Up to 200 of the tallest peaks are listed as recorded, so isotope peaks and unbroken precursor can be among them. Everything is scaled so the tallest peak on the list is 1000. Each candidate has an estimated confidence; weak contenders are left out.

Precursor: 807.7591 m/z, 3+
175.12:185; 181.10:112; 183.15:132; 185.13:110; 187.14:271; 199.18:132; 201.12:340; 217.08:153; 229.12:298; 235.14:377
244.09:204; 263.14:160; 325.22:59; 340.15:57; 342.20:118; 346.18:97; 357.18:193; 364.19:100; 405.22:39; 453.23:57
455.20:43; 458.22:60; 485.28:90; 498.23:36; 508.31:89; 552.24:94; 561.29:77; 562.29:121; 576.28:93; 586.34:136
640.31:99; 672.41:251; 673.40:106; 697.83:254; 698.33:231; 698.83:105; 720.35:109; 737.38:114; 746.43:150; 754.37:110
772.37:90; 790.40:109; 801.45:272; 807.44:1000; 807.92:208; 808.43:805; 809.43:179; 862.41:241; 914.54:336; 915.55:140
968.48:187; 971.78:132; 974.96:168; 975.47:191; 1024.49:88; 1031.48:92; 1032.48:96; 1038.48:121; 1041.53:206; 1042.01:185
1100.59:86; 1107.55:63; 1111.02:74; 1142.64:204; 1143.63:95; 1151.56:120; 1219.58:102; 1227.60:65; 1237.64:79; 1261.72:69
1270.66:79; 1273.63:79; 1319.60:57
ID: SEALHKEDQIQDILEGLQNLK [0.90]
Modifications: none | Bond coverage: 8 of 20 | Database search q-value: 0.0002 | Protein match: Zinc finger protein 292 (Zfp292, Q9Z2U2) | Position in protein: 1806-1826 | Protein's organism: Mus musculus | Observed mass: 2420.255 Da | Order not shown by the fragments: S1-E2, A3-Q9, G16-K21
Peak annotations:
914.54,y8
801.45,y7
697.83,b12 2+
672.41,y6
698.33,b12 2+ 13C
1142.64,y10
357.18,internal-DQI
217.08,b2
915.55,y8 13C
1038.48,b9
1151.56,b10
342.20,internal-DIL
754.37,b13 2+
698.83,b12 2+ 13C2
640.31,b11 2+
576.28,b10 2+
485.28,y4-NH3

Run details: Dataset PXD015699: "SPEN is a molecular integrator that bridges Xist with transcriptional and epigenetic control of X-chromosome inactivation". Sample source (organism): Mus musculus. Sample details: material: nuclear extract; extract: GFP-trap immunoprecipitate. The proteins had been digested by trypsin. Tandem mass spectra were obtained on Q Exactive HF-X by means of HCD fragmentation.